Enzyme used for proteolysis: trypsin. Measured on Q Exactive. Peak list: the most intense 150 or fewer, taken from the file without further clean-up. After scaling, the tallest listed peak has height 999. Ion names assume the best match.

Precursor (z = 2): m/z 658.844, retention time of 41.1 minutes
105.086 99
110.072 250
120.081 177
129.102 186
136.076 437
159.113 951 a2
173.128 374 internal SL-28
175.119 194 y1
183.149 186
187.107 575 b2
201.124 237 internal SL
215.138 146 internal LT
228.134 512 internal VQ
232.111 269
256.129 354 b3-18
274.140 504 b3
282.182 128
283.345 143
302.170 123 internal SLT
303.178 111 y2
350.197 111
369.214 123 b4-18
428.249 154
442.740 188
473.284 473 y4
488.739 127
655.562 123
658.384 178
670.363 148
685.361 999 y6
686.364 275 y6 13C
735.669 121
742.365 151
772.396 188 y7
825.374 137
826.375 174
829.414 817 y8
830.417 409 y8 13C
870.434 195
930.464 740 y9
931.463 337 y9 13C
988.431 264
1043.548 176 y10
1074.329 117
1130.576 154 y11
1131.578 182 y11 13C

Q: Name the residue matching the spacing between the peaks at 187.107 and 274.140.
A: With a residue mass of 87.032, serine (S) matches the gap of 87.033.

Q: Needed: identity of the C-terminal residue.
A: R = arginine.

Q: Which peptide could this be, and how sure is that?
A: SVSLTGSPDAVQR (prob. 0.99)

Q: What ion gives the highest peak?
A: The m/z 685.361 peak is y6, meaning the last 6 residues (PDAVQR), charge 1+.

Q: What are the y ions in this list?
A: y1, y2, y4, y6, y7, y8, y9, y10 and y11.

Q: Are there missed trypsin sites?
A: There are none.

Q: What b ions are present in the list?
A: b2 and b3.